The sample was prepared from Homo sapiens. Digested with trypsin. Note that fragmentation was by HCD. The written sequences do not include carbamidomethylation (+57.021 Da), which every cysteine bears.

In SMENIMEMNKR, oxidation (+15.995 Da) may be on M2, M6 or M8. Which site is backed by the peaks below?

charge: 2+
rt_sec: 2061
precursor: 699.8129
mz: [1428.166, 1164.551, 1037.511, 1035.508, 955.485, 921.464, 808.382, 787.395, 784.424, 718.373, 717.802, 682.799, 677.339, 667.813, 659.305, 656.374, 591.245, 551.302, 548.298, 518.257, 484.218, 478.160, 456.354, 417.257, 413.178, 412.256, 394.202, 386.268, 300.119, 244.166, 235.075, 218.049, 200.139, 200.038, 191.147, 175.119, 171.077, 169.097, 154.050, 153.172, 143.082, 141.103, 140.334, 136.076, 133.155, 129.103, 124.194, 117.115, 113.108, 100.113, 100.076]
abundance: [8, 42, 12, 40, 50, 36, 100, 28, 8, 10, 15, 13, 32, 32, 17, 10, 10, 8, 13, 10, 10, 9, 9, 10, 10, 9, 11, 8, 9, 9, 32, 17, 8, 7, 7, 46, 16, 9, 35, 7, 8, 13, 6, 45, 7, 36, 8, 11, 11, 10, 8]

So it is M2: SM[Oxidation]ENIMEMNKR. M2, not M6, is consistent with y6 at 808.382, y8 at 1035.508 and y9 at 1164.551. The assignment to M2 agrees with y6 at 808.382, y8 at 1035.508 and y9 at 1164.551, while the assignment to M8 does not.

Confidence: 99%
Peak assignments:
808.382  y6
175.119  y1
1164.551  y9
1035.508  y8
921.464  y7
235.075  b2
677.339  y5
667.813  parent-CH4SO++
171.077  b2-CH4SO
548.298  y4
518.257  y8++
417.257  y3
591.245  b5
478.160  b4
300.119  b3-CH4SO